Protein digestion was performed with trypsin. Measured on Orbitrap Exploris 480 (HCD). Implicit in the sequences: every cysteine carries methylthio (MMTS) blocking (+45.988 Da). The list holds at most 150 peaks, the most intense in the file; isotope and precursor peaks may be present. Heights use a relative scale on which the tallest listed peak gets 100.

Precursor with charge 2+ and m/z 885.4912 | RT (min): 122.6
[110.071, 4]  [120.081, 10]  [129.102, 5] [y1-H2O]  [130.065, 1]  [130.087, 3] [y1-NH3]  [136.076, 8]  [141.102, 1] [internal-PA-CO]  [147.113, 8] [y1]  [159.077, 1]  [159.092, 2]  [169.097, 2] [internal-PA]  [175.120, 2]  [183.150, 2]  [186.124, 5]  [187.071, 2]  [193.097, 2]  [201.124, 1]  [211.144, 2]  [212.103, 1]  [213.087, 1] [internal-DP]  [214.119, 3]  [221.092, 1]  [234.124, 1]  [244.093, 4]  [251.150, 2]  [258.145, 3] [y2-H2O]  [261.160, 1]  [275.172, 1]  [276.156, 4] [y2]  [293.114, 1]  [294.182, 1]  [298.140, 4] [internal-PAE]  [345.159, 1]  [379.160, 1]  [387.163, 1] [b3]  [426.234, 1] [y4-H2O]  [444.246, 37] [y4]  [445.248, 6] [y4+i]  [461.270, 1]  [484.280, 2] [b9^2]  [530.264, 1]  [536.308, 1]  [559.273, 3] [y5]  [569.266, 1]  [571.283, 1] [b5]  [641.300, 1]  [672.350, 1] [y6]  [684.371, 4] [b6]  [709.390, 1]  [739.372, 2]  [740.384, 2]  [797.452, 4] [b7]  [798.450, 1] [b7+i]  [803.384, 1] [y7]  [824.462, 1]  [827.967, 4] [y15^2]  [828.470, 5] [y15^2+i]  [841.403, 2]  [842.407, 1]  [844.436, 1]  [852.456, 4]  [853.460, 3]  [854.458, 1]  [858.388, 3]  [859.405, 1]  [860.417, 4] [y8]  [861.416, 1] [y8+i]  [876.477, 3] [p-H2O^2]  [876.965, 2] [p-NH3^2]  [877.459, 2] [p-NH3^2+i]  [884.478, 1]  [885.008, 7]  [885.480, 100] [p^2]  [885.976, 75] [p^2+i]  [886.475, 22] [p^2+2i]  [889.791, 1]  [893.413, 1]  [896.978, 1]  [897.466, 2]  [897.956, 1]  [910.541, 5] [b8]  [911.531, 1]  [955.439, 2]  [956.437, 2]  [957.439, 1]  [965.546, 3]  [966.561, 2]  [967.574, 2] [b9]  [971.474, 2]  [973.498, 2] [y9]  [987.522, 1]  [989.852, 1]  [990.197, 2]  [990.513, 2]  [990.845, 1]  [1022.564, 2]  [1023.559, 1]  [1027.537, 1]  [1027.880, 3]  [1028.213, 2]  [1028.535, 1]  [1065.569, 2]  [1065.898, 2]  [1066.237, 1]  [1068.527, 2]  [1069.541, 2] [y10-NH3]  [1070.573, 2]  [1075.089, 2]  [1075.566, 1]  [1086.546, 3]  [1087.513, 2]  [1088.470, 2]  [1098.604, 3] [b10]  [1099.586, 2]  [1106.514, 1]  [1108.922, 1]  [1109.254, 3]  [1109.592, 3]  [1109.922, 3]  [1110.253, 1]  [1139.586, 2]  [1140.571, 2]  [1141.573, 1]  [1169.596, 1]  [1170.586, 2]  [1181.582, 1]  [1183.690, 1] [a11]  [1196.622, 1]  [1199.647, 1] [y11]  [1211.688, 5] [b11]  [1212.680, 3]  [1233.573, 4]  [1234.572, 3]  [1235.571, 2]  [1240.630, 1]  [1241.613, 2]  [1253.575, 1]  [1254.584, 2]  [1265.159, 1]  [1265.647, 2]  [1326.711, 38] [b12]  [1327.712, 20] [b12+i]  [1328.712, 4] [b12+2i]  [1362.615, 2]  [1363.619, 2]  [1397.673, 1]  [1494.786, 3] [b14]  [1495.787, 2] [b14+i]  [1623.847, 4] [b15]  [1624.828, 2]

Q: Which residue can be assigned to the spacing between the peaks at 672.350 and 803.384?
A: The gap amounts to 131.034; the matching residue is methionine (M) at residue mass 131.040.

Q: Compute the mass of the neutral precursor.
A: 1768.968 Da [(m/z − 1.00728) × 2].

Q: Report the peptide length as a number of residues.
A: A total of 16 residues.

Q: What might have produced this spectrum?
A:
#1 DRDLAILLGMLDPAEK (90%)

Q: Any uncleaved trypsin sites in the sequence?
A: Missed after R2; count 1.

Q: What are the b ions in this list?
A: b3, b5, b6, b7, b8, b9, b10, b11, b12, b14 and b15.

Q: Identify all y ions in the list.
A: y1, y2, y4, y5, y6, y7, y8, y9, y11 and y15.

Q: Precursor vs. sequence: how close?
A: Referenced to the computed m/z of 885.4769, the error is +16.1 ppm.